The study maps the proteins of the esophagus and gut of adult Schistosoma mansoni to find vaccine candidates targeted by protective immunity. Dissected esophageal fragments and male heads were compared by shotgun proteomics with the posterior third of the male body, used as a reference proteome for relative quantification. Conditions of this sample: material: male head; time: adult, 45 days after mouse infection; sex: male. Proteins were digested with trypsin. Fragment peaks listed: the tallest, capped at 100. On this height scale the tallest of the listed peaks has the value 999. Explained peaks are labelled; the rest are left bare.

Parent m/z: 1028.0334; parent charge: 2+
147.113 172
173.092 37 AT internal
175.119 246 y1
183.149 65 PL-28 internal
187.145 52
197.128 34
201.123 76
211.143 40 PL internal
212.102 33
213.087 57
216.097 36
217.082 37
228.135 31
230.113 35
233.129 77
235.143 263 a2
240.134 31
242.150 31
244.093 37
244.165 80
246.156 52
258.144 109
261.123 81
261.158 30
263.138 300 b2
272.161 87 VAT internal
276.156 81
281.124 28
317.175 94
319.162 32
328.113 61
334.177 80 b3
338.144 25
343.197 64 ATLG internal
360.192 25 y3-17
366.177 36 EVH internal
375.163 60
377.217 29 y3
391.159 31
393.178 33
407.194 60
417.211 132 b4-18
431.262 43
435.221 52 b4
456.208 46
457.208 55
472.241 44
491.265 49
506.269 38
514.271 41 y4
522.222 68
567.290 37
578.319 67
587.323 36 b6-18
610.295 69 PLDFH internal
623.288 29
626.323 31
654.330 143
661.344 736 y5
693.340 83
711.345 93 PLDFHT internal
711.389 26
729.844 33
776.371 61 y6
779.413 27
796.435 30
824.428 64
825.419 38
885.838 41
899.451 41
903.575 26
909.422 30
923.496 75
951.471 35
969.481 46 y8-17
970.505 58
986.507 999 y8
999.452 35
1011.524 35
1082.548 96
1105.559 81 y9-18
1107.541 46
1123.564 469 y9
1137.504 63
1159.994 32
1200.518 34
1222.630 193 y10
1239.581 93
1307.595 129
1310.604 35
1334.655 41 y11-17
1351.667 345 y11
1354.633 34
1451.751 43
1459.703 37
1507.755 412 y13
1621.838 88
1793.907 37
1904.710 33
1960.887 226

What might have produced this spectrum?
{"YVATLGVEVHPLDFHTTR": 0.99}